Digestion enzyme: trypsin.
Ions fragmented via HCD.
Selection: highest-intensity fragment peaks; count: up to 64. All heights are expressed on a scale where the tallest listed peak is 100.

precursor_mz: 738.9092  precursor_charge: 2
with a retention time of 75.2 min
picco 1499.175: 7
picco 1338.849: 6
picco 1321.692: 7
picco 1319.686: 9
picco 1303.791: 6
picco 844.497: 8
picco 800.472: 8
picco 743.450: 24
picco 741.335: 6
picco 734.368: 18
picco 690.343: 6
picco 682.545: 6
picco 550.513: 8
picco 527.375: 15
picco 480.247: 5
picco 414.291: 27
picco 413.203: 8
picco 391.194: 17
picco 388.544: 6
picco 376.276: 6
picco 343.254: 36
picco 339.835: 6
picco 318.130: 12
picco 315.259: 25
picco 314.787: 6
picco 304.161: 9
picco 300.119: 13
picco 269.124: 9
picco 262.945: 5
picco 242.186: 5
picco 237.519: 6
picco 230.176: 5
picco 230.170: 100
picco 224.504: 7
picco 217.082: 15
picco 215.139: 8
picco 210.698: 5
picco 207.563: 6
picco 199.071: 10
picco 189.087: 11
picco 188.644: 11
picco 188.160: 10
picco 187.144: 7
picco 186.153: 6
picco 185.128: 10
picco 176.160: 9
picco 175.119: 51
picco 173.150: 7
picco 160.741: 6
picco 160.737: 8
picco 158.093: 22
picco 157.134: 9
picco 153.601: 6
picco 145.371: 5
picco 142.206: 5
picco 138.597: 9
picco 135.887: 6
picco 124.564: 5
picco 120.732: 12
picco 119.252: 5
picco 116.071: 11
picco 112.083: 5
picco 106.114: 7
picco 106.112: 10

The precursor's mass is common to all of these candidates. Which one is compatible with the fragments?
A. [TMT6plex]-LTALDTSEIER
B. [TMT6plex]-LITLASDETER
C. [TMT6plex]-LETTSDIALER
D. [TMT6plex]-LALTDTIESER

Final answer: D, [TMT6plex]-LALTDTIESER. A count of matched b and y ions gives 6 for A, 3 for B, 3 for C and 9 for D.

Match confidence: very high, 99%
Fragment assignments:
175.12,y1
304.16,y2
391.19,y3
734.37,y6
343.25,b1
414.29,b2
527.38,b3
743.45,b5
844.50,b6
158.09,y1-NH3
315.26,a1
300.12,internal TDT-H2O
318.13,internal TDT
230.17,tag ion